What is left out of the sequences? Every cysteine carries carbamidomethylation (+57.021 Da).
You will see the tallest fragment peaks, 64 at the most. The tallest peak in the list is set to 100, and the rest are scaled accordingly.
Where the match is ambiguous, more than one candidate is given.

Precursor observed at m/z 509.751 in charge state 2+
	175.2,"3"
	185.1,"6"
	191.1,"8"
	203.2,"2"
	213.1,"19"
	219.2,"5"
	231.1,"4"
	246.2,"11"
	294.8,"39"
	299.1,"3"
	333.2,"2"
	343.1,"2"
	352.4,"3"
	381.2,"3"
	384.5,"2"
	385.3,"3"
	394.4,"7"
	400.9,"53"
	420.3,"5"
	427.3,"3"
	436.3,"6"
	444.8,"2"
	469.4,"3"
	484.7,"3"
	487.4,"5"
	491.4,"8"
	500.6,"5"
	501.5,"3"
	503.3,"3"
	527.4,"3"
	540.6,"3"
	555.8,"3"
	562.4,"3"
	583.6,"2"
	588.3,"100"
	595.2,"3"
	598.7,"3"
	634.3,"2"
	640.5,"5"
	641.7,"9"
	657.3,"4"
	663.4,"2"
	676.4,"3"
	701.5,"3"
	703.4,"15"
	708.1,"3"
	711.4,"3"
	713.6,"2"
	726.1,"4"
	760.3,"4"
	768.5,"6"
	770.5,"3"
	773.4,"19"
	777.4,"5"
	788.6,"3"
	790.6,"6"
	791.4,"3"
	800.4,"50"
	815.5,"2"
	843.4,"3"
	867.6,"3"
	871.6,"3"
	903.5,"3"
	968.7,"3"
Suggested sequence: FAPDPASSAR, probability 99%
Bonds covered: 7 of 9 | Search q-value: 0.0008 | Residues the ladder does not order: F1-A2, P5-A6
Assigned peaks:
175.2 y1
246.2 y2
333.2 y3
420.3 y4
588.3 y6
294.8 y6^2
703.4 y7
800.4 y8
400.9 y8^2
219.2 b2
773.4 b8
191.1 a2

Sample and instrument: Sample conditions: run type: fraction series; organism: Candidatus Nanohaloarchaeum antarcticus with Halorubrum lacusprofundi (enrichment co-culture); material: cells (whole cell protein extract); extract: SDS-PAGE gel slice, in-gel trypsin digest; fraction: gel slice 175-315 kDa. The protease used was trypsin. Tandem mass spectra were obtained on Orbitrap Fusion Lumos. Fragments were measured at unit resolution, so match them within 0.5 m/z.